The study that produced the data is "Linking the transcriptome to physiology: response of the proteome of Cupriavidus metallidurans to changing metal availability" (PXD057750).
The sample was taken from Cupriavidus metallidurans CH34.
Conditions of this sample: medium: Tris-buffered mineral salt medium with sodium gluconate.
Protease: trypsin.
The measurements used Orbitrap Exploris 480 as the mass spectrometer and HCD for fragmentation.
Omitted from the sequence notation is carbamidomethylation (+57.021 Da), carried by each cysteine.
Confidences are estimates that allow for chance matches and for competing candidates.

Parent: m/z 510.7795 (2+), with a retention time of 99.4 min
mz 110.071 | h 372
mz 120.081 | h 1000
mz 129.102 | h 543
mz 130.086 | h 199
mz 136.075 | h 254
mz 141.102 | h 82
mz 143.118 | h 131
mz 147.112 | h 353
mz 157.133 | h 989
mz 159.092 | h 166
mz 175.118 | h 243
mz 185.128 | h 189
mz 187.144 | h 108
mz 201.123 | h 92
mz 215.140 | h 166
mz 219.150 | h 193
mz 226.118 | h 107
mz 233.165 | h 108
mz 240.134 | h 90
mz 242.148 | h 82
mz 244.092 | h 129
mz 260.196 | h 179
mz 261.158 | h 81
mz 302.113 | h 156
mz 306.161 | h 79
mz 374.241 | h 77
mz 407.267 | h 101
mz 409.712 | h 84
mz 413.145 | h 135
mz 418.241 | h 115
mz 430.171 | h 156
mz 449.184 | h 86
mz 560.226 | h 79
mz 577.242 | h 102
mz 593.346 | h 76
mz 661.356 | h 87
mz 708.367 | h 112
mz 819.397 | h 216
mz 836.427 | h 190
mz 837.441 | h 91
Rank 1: ALQDWFIK - 99%
Formula: C50H73N11O12; From protein: Extra-cytoplasmic solute receptor (bug, Q1LBX6); Residues: 278-285; Precursor neutral mass: 1019.544 Da; Stretches of unproven order: A1-L2
Peaks accounted for: 120.081 -> F immonium | 129.102 -> y1-H2O | 130.086 -> y1-NH3 | 147.112 -> y1 | 157.133 -> a2 | 159.092 -> W immonium | 185.128 -> b2 | 233.165 -> FI-CO internal | 242.148 -> LQ internal | 244.092 -> QD internal | 260.196 -> y2 | 261.158 -> FI internal | 302.113 -> DW internal | 407.267 -> y3 | 409.712 -> y6-H2O 2+ | 430.171 -> QDW internal | 449.184 -> DWF internal | 577.242 -> QDWF internal | 593.346 -> y4 | 708.367 -> y5 | 819.397 -> y6-NH3 | 836.427 -> y6